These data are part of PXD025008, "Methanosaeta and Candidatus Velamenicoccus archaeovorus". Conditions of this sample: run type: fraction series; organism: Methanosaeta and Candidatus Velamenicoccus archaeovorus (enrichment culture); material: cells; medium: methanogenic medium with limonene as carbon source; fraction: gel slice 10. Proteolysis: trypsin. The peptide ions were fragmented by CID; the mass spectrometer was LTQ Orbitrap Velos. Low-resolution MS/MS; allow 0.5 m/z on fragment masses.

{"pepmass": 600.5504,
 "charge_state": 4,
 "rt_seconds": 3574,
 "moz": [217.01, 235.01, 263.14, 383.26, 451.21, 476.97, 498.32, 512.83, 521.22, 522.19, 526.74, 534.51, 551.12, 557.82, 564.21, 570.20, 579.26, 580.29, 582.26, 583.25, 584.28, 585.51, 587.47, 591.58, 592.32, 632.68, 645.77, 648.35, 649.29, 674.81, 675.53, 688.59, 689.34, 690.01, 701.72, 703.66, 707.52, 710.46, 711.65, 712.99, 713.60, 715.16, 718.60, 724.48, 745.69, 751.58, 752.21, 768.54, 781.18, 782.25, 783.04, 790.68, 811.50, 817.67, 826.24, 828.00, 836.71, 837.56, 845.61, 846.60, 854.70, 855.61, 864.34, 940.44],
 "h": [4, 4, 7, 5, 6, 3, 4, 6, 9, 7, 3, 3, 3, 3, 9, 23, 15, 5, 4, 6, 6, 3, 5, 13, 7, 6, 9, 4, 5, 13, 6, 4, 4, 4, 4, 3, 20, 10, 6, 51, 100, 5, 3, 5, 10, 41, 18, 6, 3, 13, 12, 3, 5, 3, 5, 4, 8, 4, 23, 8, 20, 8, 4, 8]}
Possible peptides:
1) FDDSNLGDLNKIDNQIVDHVK (secure, 99%)
Formula: C103H163N29O37; Monoisotopic mass: 2398.1765 Da; Explained intensity: 38%; Bond coverage: 10 of 20; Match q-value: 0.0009; Measured neutral mass: 2398.172 Da
Marked peaks: 263.14 = b2 | 383.26 = y3 | 498.32 = y4 | 570.20 = y15^3+ | 579.26 = b5 | 580.29 = b5 13C | 645.77 = y17^3+ or y11-18^2+ | 674.81 = y18^3+ | 710.46 = y6 | 712.99 = y19^3+ or b19-18^3+ | 724.48 = b13^2+ | 751.58 = y20^3+ | 768.54 = y13^2+ | 845.61 = b15^2+ or y15-18^2+ | 854.70 = y15^2+ | 864.34 = b8